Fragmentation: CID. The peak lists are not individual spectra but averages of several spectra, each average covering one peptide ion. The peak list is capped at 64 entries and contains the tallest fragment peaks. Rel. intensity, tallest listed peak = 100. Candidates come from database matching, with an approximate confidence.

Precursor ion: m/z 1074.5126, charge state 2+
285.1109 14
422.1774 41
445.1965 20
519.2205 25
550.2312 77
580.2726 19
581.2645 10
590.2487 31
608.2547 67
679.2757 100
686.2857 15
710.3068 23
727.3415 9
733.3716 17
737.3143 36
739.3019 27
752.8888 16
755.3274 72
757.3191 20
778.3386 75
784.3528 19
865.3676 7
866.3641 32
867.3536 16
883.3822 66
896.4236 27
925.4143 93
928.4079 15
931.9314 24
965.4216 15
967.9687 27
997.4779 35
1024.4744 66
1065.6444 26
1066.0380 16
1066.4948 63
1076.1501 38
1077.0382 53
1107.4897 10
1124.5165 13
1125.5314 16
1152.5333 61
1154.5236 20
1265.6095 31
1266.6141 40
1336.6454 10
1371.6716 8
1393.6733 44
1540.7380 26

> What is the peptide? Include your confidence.
- TNAASYFGALQVFVEQC(cam)SR	very strong

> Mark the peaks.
{"y5": 679.2757, "y7": 925.4143, "y4": 550.2312, "y6": 778.3386, "b7": 755.3274, "b6": 608.2547, "y8": 1024.4744, "b9": 883.3822, "y9": 1152.5333, "y12": 1393.6733, "y3": 422.1774, "y10 isotope": 1266.6141, "b7-H2O": 737.3143, "b9-NH3": 866.3641, "y10": 1265.6095, "b6-H2O": 590.2487, "y13": 1540.7380, "b5": 445.1965, "a6": 580.2726, "b9-NH3 isotope": 867.3536, "b11 isotope": 1125.5314, "b11": 1124.5165, "b11-NH3": 1107.4897, "y11": 1336.6454, "a7": 727.3415, "b9-H2O": 865.3676}